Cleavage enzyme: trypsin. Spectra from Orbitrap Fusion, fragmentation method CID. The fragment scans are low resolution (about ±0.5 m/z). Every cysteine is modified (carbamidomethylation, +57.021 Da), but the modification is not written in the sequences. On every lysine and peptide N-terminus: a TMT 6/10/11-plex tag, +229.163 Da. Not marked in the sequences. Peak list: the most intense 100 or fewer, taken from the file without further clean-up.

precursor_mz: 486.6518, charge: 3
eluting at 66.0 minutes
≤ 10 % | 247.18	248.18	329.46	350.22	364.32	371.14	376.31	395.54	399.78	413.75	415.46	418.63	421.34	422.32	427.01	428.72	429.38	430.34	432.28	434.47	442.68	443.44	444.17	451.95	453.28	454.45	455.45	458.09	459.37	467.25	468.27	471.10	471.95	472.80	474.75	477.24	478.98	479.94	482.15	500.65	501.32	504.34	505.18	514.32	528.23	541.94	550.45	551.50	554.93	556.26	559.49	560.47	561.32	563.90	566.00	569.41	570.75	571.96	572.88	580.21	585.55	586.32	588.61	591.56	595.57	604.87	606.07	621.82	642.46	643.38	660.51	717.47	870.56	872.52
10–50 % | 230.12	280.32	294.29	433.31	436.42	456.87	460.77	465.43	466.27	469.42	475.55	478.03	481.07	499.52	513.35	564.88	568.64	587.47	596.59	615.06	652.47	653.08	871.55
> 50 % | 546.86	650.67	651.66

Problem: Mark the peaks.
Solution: 294.29 b(1)++, 376.31 y(1), 433.31 y(2), 434.47 y(2) isotope, 436.42 y(7)++, 456.87 b(5)++, 481.07 precursor-H2O+++, 513.35 b(6)++, 587.47 b(1), 588.61 b(1) isotope, 660.51 y(4), 717.47 y(5), 871.55 y(7), 872.52 y(7) isotope

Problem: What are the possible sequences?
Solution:
1. KPGGNLGK | 0.99

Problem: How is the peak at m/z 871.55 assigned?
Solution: For m/z 871.55, the assignment is y(7): the last 7 residues (PGGNLGK), charge 1+.

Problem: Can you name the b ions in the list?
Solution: b1, b5 and b6.

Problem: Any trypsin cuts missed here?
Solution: Count: 0.